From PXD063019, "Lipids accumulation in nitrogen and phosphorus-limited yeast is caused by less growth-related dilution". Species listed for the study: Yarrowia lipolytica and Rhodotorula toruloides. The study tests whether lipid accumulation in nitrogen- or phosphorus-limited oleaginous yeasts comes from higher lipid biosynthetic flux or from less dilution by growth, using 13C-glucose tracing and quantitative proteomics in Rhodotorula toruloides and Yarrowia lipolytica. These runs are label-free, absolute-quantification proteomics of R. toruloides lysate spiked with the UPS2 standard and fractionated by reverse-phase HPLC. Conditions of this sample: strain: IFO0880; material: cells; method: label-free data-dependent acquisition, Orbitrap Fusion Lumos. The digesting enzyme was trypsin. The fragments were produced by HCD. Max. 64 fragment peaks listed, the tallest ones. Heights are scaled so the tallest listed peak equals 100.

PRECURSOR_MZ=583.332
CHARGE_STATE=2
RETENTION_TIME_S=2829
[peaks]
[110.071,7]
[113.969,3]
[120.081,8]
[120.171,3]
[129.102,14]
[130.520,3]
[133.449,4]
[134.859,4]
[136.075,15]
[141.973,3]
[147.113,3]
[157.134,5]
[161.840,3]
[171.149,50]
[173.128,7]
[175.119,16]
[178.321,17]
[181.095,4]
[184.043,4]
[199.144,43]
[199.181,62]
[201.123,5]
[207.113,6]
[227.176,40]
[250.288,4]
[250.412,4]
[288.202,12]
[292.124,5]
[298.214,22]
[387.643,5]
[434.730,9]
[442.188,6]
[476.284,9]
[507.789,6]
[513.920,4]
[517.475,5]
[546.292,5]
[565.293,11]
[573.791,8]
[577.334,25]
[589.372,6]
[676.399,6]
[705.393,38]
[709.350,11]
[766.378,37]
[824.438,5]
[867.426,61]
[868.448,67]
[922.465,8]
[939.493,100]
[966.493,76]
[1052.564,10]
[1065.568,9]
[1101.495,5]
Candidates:
1) LLAYQTTSLR (prob. 0.99)
Elemental formula: C52H88N14O16
Intensity explained: 49%
Neutral mass: 1164.649 Da
Termini: one end was not made by the enzyme
Ions assigned: 939.493 = y8 | 868.448 = y7 | 199.181 = a2 | 227.176 = b2 | 705.393 = y6 | 577.334 = y5 | 298.214 = b3 | 175.119 = y1 | 136.075 = Imm-Y | 288.202 = y2 | 1052.564 = y9 | 476.284 = y4 | 434.730 = y7++ | 922.465 = y8-NH3 | 173.128 = int SL-CO | 201.123 = int SL